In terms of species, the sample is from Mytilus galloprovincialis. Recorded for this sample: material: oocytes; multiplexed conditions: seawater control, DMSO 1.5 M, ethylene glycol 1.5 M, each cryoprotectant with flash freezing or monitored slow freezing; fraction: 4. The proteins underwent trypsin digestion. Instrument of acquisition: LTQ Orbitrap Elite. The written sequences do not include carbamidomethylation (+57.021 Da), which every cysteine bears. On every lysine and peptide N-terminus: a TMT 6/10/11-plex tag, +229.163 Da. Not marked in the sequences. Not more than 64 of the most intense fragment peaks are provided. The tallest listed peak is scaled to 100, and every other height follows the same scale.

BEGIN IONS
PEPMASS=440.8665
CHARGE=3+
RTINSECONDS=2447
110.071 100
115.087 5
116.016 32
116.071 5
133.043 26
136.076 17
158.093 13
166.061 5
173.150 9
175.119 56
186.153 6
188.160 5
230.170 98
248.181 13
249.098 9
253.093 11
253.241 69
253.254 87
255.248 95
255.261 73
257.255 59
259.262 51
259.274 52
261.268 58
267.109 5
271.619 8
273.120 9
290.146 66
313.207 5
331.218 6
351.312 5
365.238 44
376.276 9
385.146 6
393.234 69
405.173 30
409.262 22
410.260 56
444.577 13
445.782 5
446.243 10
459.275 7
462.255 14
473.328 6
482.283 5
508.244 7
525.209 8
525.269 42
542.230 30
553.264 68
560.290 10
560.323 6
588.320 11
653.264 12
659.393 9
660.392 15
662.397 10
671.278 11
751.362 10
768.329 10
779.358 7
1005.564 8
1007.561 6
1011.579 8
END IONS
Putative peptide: YCPEHDDR
Certainty: almost certain
Modified residues: only the fixed ones; Formula: C52[13C]4H82N15[15N]O19S; Monoisotopic mass: 1319.5767 Da; Mass error: +0.7 ppm; Explained intensity: 45%; Backbone bonds with an ion: 7 of 7; Protein match: Ammonium transporter, Amt family (MGAL_10B089413, A0A8B6HFW2); Protein's organism: Mytilus galloprovincialis; Order not fixed by the main ion series: none
Interpreted peaks:
imm(H)	110.071
imm(C(cam))	133.043
imm(Y)	136.076
y1-NH3	158.093
y1	175.119
intact tag	230.170
y4++	271.619
y2-NH3	273.120
y2	290.146
a1	365.238
b1	393.234
y3	405.173
y4-NH3	525.209
a2	525.269
y4	542.230
b2	553.264
y5-H2O	653.264
y5	671.278
a4	751.362
y6	768.329
b4	779.358